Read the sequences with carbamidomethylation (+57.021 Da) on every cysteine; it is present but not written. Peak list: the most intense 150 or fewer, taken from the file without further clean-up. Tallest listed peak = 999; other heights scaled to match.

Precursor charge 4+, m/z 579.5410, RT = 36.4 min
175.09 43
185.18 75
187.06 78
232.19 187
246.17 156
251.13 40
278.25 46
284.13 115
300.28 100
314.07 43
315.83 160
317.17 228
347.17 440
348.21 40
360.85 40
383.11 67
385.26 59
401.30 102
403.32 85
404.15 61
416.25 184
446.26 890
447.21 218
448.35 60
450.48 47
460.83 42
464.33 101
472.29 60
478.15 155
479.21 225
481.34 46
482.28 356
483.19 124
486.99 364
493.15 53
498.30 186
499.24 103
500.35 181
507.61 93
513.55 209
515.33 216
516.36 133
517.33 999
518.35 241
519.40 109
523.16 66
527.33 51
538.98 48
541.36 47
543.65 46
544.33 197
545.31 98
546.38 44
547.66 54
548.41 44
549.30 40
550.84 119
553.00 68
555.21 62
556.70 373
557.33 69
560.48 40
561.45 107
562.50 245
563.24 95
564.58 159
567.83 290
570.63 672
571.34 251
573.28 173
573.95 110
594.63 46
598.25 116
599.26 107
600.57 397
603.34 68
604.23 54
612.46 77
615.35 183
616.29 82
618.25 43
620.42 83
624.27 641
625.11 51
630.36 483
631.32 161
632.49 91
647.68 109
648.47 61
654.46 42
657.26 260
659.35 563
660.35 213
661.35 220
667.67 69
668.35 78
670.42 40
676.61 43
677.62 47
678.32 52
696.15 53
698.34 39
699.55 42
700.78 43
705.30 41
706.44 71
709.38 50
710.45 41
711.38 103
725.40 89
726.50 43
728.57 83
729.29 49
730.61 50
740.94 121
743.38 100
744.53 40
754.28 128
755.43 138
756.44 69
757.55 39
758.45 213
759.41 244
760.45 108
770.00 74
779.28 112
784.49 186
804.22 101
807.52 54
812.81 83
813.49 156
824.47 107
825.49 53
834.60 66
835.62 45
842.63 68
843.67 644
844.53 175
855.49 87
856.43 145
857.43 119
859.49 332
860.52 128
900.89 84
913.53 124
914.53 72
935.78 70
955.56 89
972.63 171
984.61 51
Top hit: RFAVHGSGLQDADTTEIAVDGR [0.99]
PTMs: none
Molecular formula: C97H155N31O35
Theoretical neutral mass: 2314.1302 Da
Mass error: +2.0 ppm
Cleavages seen: 11 of 21
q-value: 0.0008
Measured neutral mass: 2314.135 Da
Fragment annotation:
mz,ion
175.09,y1
232.19,y2
347.17,y3
446.26,y4
447.21,y4 iso1
517.33,y5
518.35,y5 iso1
600.57,b17+++
620.42,b12++
624.27,b18+++
630.36,y6
631.32,y6 iso1
668.35,b6
728.57,b14++
755.43,b7
756.44,b7 iso1
759.41,y7
760.45,y7 iso1
824.47,y16++
843.67,b16++

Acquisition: This one is from Cutibacterium granulosum DSM 20700. Cleaved with trypsin. Note that the data were acquired on Orbitrap Fusion Lumos with CID fragmentation. Fragment tolerance: 0.5 m/z.